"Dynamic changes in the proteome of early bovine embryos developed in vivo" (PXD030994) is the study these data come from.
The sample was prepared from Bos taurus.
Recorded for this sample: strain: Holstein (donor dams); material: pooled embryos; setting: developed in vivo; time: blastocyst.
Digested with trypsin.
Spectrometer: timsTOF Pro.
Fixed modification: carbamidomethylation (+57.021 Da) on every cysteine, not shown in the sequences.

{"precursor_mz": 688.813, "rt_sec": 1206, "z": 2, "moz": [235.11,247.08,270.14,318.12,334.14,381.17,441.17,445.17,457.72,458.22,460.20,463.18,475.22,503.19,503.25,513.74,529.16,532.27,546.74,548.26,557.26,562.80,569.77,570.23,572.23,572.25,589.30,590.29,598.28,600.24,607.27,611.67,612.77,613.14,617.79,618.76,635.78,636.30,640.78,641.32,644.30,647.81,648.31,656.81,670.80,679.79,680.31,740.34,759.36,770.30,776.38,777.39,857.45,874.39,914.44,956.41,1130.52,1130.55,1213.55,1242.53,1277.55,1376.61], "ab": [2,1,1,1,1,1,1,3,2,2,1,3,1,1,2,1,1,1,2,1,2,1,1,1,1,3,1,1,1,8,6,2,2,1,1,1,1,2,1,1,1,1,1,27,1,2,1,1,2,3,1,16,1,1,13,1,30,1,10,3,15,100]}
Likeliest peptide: VM(ox)SEHSTLWDR - very high, 99%
Modified residues: oxidation on M2 | Intensity explained: 78% | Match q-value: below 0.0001 | Order not fixed by the main ion series: S6-T7, L8-R11
Annotated peaks:
y4	589.30
y6	777.39
y7	914.44
y7^2+	457.72
y9	1130.52
y10	1277.55
b3	334.14
b4	463.18
b5	600.24
y8-17^2+	513.74
y10-64	1213.55
b4-18	445.17
b7-18	770.30
a5	572.25
precursor-64^2+	656.81
precursor	1376.61
int SEHS	441.17